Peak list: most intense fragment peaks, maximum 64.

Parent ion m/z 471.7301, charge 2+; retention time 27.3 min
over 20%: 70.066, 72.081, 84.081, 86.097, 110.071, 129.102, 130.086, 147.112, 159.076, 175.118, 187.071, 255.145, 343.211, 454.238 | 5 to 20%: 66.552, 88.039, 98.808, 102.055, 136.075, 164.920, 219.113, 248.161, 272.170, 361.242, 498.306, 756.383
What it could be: {"DAEEHLTK": 0.99}
Modifications: none
Chemical formula: C39H63N11O16
Precursor mass error: +0.2 ppm
Intensity explained: 60%
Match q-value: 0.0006
Source protein: Palmitoyltransferase PFA4 (PFA4, Q12006)
Protein positions: 240-247
Precursor neutral mass: 941.446 Da
Residues the ladder does not order: D1-A2
Peak annotations: y1 = 147.112 | y2 = 248.161 | y3 = 361.242 | y4 = 498.306 | y6 = 756.383 | b2 = 187.071 | y1-H2O = 129.102 | y1-NH3 = 130.086 | a1 = 88.039 | a2 = 159.076 | immonium K-NH3 = 84.081 | immonium L/I = 86.097 | immonium E = 102.055 | immonium H = 110.071

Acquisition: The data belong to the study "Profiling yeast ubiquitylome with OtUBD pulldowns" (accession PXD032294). organism=Saccharomyces cerevisiae. Sample details: material: whole cell lysate, affinity pulldown eluate; medium: YPD; time: mid-exponential phase. Peptides were generated by digestion with trypsin. The peptides were measured on Q Exactive.